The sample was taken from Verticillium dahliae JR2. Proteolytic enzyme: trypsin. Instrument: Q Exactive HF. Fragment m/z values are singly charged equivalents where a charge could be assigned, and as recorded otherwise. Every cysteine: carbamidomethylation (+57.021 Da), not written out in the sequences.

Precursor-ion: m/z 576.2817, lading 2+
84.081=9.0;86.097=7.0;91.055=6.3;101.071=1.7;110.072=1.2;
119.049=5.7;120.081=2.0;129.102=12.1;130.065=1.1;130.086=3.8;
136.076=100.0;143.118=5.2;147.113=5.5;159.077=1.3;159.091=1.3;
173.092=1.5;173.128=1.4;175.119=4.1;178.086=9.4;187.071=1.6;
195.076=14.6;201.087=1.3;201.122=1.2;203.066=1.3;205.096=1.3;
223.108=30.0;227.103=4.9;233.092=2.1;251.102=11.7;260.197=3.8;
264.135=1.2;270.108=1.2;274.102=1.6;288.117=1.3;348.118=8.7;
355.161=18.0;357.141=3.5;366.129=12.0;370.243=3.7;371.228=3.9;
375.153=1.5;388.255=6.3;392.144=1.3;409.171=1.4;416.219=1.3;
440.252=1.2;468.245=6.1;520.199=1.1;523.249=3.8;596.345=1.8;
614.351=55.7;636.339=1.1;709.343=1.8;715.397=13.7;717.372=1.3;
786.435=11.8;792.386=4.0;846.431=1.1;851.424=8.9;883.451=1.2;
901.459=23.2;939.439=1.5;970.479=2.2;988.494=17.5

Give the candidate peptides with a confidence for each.
YSDATPEQLK
Confidence in the match: 0.99

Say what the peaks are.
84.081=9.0 [immonium K-NH3];86.097=7.0 [immonium L/I];91.055=6.3 [?];101.071=1.7 [immonium Q];110.072=1.2 [?];
119.049=5.7 [?];120.081=2.0 [?];129.102=12.1 [y1-H2O+];130.065=1.1 [?];130.086=3.8 [y1-NH3+];
136.076=100.0 [immonium Y];143.118=5.2 [?];147.113=5.5 [y1+];159.077=1.3 [DA-CO internal];159.091=1.3 [?];
173.092=1.5 [AT internal];173.128=1.4 [?];175.119=4.1 [?];178.086=9.4 [?];187.071=1.6 [DA internal];
195.076=14.6 [?];201.087=1.3 [?];201.122=1.2 [?];203.066=1.3 [SD internal];205.096=1.3 [?];
223.108=30.0 [a2+];227.103=4.9 [PE internal];233.092=2.1 [b2-H2O+];251.102=11.7 [b2+];260.197=3.8 [y2+];
264.135=1.2 [?];270.108=1.2 [DAT-H2O internal];274.102=1.6 [SDA internal];288.117=1.3 [DAT internal];348.118=8.7 [b3-H2O+];
355.161=18.0 [PEQ internal];357.141=3.5 [?];366.129=12.0 [b3+];370.243=3.7 [y3-H2O+];371.228=3.9 [y3-NH3+];
375.153=1.5 [SDAT internal];388.255=6.3 [y3+];392.144=1.3 [?];409.171=1.4 [?];416.219=1.3 [?];
440.252=1.2 [?];468.245=6.1 [PEQL internal];520.199=1.1 [b5-H2O+];523.249=3.8 [?];596.345=1.8 [y5-H2O+];
614.351=55.7 [y5+];636.339=1.1 [?];709.343=1.8 [?];715.397=13.7 [y6+];717.372=1.3 [?];
786.435=11.8 [y7+];792.386=4.0 [?];846.431=1.1 [?];851.424=8.9 [?];883.451=1.2 [y8-H2O+];
901.459=23.2 [y8+];939.439=1.5 [?];970.479=2.2 [y9-H2O+];988.494=17.5 [y9+]

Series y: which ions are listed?
y1, y2, y3, y5, y6, y7, y8 and y9.

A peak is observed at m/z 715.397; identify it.
What appears at m/z 715.397 is y6+, namely the last 6 residues (TPEQLK), charge 1+.

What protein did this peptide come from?
Short chain dehydrogenase (BJF96_g1729, A0A2J8F3Z6), residues 207 to 216.